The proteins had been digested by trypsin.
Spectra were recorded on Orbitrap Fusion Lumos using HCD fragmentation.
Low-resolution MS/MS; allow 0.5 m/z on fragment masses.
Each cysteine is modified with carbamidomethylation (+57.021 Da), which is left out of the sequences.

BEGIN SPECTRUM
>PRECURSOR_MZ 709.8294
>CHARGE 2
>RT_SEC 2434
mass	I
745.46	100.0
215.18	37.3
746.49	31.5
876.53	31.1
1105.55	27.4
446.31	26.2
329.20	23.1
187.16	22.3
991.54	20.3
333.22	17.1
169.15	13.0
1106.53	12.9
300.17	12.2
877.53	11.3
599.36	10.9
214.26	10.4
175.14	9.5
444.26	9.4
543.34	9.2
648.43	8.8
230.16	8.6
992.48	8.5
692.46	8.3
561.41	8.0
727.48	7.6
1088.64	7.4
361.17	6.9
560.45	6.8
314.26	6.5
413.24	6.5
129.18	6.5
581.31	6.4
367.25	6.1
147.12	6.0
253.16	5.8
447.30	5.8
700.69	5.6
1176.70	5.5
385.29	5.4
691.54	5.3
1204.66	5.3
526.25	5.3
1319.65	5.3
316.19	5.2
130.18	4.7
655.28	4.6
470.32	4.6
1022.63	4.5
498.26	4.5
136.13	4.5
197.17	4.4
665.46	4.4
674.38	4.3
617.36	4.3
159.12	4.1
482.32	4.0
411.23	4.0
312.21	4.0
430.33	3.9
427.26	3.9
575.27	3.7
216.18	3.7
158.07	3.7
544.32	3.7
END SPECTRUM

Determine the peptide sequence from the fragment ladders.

The precursor at m/z 709.8294 with charge 2+ has a neutral mass of 1417.644 Da.

y series | from C-terminus | start H2O + H+ (19.018):
y1 147.12: +128.10 = K/Q
y? 333.22: +186.10 = possibly W, or A + D, or E + G, or S + V
y? 446.31: +113.09 = L/I
y? 561.41: +115.10 = D
y? 648.43: +87.02 = S
y? 745.46: +97.03 = P
y? 876.53: +131.07 = M
y? 991.54: +115.01 = D
y? 1105.55: +114.01 = N
y? 1204.66: +99.11 = V
y? 1319.65: +114.99 = D
Final y -> MH+: 99.00 = V

Reading the b ions from the N-terminus, with a proton (1.007) as the start:
b2 215.18: +214.17 = possibly D + V, or L/I + T
b3 314.26: +99.08 = V
b5 543.34: +229.08 = possibly D + N, or K/Q + T
b6 674.38: +131.04 = M

That gives VDVNDMPSDL[186.10 Da](K/Q); these steps do not settle the rest. L is written for L/I.

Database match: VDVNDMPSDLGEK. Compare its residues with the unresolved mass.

Gap 186.10 -> GE (186.064)
Calculated mass 1417.640 Da; observed 1417.644 Da.

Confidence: almost certain, 99%
Peak annotations:
ion	m/z
y1	147.12
y3	333.22
y4	446.31
y5	561.41
y6	648.43
y7	745.46
y8	876.53
y9	991.54
y10	1105.55
y11	1204.66
y12	1319.65
b2	215.18
b3	314.26
b5	543.34
b6	674.38
y1-H2O	129.18
y3-NH3	316.19
y7-H2O	727.48
y10-NH3	1088.64
b2-H2O	197.17
b4-NH3	411.23
b5-NH3	526.25
a2	187.16
y4 iso1	447.30
y7 iso1	746.49
y8 iso1	877.53
y9 iso1	992.48
y10 iso1	1106.53